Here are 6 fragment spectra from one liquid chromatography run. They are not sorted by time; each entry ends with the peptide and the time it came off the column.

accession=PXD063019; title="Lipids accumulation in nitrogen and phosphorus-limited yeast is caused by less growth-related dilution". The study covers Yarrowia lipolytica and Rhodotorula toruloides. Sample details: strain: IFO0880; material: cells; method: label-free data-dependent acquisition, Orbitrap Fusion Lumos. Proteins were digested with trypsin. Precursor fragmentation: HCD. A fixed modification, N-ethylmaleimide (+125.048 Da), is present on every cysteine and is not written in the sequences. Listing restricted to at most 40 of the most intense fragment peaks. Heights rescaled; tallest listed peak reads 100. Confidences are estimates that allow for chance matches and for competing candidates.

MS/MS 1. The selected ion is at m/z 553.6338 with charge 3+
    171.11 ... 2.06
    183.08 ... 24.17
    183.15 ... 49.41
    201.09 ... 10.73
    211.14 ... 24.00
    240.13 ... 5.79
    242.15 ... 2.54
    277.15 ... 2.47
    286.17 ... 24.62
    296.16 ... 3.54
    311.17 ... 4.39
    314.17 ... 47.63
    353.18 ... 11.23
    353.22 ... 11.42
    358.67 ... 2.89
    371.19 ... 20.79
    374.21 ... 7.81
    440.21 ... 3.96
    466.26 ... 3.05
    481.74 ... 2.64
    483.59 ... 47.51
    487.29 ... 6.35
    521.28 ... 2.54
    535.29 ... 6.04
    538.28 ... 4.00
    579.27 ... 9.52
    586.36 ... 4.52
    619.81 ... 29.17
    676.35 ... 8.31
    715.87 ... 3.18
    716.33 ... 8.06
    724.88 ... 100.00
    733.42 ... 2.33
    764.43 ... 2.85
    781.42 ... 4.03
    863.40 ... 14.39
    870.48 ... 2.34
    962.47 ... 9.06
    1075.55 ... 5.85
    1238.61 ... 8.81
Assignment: PLPIYLVFHGGSGSSK, 99%
Fragment annotation: 579.27 (y7); 716.33 (y8); 358.67 (y8++); 863.40 (y9); 962.47 (y10); 481.74 (y10++); 1075.55 (y11); 538.28 (y11++); 1238.61 (y12); 619.81 (y12++); 676.35 (y13++); 724.88 (y14++); 483.59 (y14+++); 781.42 (y15++); 521.28 (y15+++); 211.14 (b2); 715.87 (y14-H2O++); 183.15 (a2); 277.15 (int(IY)); 374.21 (int(PIY)); 487.29 (int(LPIY)); 586.36 (int(PIYLV)); 733.42 (int(PIYLVF))
tR = 74.6 min

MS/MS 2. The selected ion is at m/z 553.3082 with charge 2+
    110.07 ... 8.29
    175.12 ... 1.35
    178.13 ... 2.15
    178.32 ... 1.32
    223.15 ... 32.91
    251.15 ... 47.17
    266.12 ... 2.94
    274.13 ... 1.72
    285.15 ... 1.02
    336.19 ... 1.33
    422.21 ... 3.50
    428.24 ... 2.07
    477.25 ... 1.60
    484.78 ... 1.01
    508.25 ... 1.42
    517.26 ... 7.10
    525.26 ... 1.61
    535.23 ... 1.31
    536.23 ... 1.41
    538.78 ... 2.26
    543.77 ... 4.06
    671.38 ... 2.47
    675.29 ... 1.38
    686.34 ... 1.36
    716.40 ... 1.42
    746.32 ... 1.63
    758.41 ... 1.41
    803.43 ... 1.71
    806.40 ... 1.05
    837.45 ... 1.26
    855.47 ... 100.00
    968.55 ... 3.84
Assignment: HLPSPVTAQR, 99%
Fragment annotation: 175.12 (y1); 671.38 (y6); 336.19 (y6++); 758.41 (y7); 855.47 (y8); 428.24 (y8++); 968.55 (y9); 484.78 (y9++); 251.15 (b2); 803.43 (b8); 837.45 (y8-H2O); 223.15 (a2); 110.07 (imm. H)
tR = 27.0 min

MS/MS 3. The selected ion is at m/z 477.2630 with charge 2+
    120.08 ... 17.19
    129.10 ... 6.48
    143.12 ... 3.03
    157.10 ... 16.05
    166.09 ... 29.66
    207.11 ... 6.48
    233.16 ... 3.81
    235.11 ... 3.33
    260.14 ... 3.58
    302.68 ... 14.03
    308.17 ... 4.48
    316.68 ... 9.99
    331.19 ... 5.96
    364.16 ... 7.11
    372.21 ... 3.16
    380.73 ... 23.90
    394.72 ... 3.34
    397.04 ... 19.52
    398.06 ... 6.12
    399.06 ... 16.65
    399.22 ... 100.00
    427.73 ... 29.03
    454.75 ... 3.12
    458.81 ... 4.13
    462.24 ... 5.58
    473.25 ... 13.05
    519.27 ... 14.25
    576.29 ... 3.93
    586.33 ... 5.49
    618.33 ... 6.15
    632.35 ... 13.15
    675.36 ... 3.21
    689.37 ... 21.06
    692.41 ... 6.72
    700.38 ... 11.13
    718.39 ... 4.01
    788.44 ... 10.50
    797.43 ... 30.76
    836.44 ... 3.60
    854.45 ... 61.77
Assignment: VGPNLHGLF, 99%
Fragment annotation: 166.09 (y1); 473.25 (y4); 586.33 (y5); 700.38 (y6); 797.43 (y7); 399.22 (y7++); 854.45 (y8); 427.73 (y8++); 157.10 (b2); 618.33 (b6); 675.36 (b7); 788.44 (b8); 394.72 (b8++); 129.10 (a2); 308.17 (int(LHG)); 462.24 (int(PNLH)); 519.27 (int(PNLHG)); 632.35 (int(PNLHGL)); 120.08 (imm. F)
tR = 67.3 min

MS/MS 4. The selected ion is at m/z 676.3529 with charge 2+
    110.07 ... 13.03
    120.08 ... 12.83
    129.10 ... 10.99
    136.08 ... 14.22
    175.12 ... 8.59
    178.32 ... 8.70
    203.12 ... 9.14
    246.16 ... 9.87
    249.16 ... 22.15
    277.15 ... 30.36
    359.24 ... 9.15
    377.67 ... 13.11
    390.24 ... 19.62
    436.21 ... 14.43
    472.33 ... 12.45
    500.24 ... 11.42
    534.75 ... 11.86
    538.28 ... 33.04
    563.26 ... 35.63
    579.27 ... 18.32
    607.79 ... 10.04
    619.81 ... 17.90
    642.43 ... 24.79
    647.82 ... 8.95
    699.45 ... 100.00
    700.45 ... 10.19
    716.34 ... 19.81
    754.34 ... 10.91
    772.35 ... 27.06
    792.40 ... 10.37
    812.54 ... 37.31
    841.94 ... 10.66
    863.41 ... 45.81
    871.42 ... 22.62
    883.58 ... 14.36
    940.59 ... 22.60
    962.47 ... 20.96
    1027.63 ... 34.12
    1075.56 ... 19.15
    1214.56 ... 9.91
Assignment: IYLVFHGGSGSSK, 99%
Fragment annotation: 579.27 (y7); 716.34 (y8); 863.41 (y9); 962.47 (y10); 1075.56 (y11); 538.28 (y11++); 619.81 (y12++); 277.15 (b2); 390.24 (b3); 129.10 (y1-H2O); 249.16 (a2); 110.07 (imm. H); 120.08 (imm. F); 136.08 (imm. Y)
tR = 74.8 min

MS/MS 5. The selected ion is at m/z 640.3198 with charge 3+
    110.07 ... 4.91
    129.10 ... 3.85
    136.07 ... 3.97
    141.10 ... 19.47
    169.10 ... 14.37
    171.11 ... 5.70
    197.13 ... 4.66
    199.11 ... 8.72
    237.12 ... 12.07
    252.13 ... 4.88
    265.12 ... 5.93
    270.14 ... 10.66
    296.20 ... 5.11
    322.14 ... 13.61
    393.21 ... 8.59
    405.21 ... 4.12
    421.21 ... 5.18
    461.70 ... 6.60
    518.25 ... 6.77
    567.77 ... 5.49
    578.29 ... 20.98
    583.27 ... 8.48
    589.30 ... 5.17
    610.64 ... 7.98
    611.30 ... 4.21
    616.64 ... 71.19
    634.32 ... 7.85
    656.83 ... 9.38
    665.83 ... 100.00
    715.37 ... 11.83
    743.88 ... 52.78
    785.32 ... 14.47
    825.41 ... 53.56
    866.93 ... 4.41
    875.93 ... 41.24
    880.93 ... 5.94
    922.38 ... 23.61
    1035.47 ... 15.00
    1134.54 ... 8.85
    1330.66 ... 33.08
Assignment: APTYGVPVVLHSDHCAK, 99%
Fragment annotation: 583.27 (y4); 785.32 (y6); 922.38 (y7); 461.70 (y7++); 1035.47 (y8); 1134.54 (y9); 567.77 (y9++); 1330.66 (y11); 665.83 (y11++); 715.37 (y12++); 743.88 (y13++); 825.41 (y14++); 875.93 (y15++); 616.64 (y16+++); 169.10 (b2); 270.14 (b3); 589.30 (b6); 129.10 (y1-H2O); 656.83 (y11-H2O++); 866.93 (y15-H2O++); 252.13 (b3-H2O); 141.10 (a2); 634.32 (parent-H2O+++); 171.11 (int(PT-CO)); 197.13 (int(VP)); 199.11 (int(PT)); 237.12 (int(TY-CO)); 265.12 (int(TY)); 296.20 (int(VPV)); 322.14 (int(TYG)); 421.21 (int(TYGV)); 110.07 (imm. H); 136.07 (imm. Y)
tR = 58.0 min

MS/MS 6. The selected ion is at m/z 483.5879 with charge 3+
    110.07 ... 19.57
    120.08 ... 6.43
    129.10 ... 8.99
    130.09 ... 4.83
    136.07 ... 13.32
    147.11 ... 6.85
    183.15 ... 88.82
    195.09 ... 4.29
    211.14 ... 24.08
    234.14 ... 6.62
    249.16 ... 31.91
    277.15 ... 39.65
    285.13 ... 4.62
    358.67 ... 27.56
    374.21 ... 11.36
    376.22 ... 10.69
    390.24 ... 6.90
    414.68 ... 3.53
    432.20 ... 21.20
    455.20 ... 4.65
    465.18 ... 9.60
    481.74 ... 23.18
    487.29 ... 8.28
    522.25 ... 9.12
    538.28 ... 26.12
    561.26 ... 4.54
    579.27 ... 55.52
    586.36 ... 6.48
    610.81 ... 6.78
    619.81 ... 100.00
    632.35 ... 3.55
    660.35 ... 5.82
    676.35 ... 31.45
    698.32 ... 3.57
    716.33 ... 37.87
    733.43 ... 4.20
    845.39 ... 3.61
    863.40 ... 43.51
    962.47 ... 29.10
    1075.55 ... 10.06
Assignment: PIYLVFHGGSGSSK, 99%
Fragment annotation: 147.11 (y1); 234.14 (y2); 522.25 (y6); 579.27 (y7); 716.33 (y8); 358.67 (y8++); 863.40 (y9); 432.20 (y9++); 962.47 (y10); 481.74 (y10++); 1075.55 (y11); 538.28 (y11++); 619.81 (y12++); 676.35 (y13++); 211.14 (b2); 374.21 (b3); 487.29 (b4); 586.36 (b5); 733.43 (b6); 129.10 (y1-H2O); 130.09 (y1-NH3); 561.26 (y7-H2O); 698.32 (y8-H2O); 845.39 (y9-H2O); 610.81 (y12-H2O++); 183.15 (a2); 195.09 (int(HG)); 249.16 (int(IY-CO)); 277.15 (int(IY)); 285.13 (int(FH)); 376.22 (int(YLV)); 390.24 (int(IYL)); 110.07 (imm. H); 120.08 (imm. F); 136.07 (imm. Y)
tR = 74.7 min